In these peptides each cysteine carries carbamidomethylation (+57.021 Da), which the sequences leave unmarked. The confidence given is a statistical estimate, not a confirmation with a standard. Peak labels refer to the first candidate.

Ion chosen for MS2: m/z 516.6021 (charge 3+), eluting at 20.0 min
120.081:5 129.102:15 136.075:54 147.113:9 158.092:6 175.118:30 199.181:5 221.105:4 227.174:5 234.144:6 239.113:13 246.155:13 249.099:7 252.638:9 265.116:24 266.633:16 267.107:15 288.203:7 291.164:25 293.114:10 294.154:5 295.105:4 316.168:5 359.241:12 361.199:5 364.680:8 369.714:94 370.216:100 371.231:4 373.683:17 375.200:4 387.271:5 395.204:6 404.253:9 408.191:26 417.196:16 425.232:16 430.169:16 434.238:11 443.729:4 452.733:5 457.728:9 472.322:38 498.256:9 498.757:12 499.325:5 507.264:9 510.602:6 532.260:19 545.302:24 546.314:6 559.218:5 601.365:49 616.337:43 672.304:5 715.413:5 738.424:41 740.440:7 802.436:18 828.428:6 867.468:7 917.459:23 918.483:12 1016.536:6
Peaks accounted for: 175.118: y(1) +R, 246.155: y(2) +A, 375.200: y(3) +E, 545.302: y(5) +GL, 616.337: y(6) +A, 715.413: y(7) +V, 802.436: y(8) +S, 917.459: y(9) +D, 1016.536: y(10) +V, 239.113: b(2) +HT, 395.204: b(4) +VG, 532.260: b(5) +H, 266.633: b(5)++, 316.168: b(6)++ +V, 373.683: b(7)++ +D, 417.196: b(8)++ +S, 158.092: y(1)-NH3, 221.105: b(2)-H2O, 364.680: b(7)-H2O++, 408.191: b(8)-H2O++, 457.728: b(9)-H2O++, 510.602: precursor-H2O+++, 294.154: internal VGH
Ranked matches:
1. HTVGHVDSVAGLEAR (confident)
PTMs: none
Theoretical neutral mass: 1546.7852 Da
Mass error: -0.5 ppm
Share of listed intensity explained: 32%
Bond coverage: 11 of 14
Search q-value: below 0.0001
Source protein: Adenine phosphoribosyltransferase (aprt-1, P91455)
Neutral mass: 1546.784 Da

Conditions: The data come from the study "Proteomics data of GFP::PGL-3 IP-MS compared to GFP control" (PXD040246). This sample is of Caenorhabditis elegans origin. Recorded for this sample: material: embryos; treatment: heat stress (26 °C); extract: GFP-Trap immunoprecipitation. Proteins were proteolysed with trypsin. Mass spectrometer: Orbitrap Exploris 480. Fragmentation method: HCD.